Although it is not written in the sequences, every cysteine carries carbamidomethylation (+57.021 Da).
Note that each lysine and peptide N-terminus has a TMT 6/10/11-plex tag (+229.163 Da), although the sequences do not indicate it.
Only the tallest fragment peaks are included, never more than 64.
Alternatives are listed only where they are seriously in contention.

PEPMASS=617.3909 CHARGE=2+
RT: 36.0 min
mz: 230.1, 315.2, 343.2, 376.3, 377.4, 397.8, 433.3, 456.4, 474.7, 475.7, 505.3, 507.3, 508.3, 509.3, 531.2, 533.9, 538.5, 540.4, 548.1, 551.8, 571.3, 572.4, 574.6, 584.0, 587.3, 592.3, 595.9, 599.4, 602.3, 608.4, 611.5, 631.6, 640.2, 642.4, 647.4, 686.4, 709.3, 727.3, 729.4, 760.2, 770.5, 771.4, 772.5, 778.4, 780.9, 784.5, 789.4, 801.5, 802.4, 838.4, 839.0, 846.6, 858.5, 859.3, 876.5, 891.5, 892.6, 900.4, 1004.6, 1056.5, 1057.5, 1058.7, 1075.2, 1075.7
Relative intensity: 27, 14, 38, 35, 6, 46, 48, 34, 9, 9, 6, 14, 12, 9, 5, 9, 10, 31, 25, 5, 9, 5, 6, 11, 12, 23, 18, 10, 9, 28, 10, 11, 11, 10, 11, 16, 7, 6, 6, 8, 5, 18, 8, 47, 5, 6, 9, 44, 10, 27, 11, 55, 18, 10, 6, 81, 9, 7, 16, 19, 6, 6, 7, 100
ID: ILMVDGK [high]
Mods: only the fixed ones
Formula: C50[13C]8H102N10[15N]2O14S
Precursor mass error: +8.4 ppm
Intensity explained: 41%
Bonds covered: 6 of 6
Organism: Escherichia coli
Neutral mass: 1232.767 Da
Cleavage: one end was not made by the enzyme
Marked peaks: 315.2 [a1], 343.2 [b1], 376.3 [y1], 377.4 [y1 13C], 433.3 [y2], 456.4 [b2], 531.2 [y3-NH3], 587.3 [b3], 608.4 [precursor-H2O^2+], 647.4 [y4], 686.4 [b4], 778.4 [y5], 784.5 [b5-NH3], 801.5 [b5], 802.4 [b5 13C], 858.5 [b6], 859.3 [b6 13C], 891.5 [y6], 892.6 [y6 13C]

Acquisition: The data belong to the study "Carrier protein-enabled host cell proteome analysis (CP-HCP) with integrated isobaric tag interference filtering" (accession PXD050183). Source species: Escherichia coli. Conditions of this sample: strain: DH5-alpha; material: cell lysate digest; medium: LB broth. Proteins were cut into peptides with trypsin. Setup: Orbitrap Fusion, CID. Fragment m/z values are accurate only to about 0.5.